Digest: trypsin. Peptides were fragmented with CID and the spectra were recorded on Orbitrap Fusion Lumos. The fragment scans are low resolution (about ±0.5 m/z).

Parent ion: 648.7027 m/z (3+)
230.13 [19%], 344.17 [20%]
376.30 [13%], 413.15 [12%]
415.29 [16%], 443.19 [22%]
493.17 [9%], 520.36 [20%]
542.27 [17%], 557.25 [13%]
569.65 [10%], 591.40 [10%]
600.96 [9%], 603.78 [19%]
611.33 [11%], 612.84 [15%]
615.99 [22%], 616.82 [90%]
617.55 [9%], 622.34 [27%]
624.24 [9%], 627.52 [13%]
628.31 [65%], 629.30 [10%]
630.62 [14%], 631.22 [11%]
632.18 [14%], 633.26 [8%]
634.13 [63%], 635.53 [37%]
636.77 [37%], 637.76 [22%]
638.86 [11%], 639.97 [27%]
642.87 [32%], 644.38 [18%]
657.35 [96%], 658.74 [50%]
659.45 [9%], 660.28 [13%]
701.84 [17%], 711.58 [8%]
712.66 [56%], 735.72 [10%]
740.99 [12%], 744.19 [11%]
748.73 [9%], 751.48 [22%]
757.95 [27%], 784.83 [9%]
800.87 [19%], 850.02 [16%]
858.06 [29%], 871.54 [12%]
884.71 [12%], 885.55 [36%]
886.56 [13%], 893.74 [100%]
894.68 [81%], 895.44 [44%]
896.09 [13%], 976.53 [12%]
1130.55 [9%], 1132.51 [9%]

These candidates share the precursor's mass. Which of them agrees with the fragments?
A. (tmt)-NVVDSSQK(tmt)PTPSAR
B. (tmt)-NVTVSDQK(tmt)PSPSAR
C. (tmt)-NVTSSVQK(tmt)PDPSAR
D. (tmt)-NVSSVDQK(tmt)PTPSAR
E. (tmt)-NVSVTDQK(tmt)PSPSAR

A, which is (tmt)-NVVDSSQK(tmt)PTPSAR. Matched b and y ions stand at 17 for A, 7 for B, 9 for C, 12 for D and 9 for E.

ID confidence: 99%
Matched peaks:
344.17: b1
413.15: y4-NH3
415.29: a2
443.19: b2
493.17: y7 2+
542.27: b3
557.25: y8 2+
600.96: y9 2+
611.33: y6-NH3
628.31: y6
629.30: y6 isotope
642.87: precursor-H2O 3+
644.38: y10 2+
657.35: b4
658.74: b8 2+
701.84: y11 2+
744.19: b5
751.48: y12 2+
757.95: b10 2+
800.87: y13 2+
850.02: b12 2+
885.55: b13 2+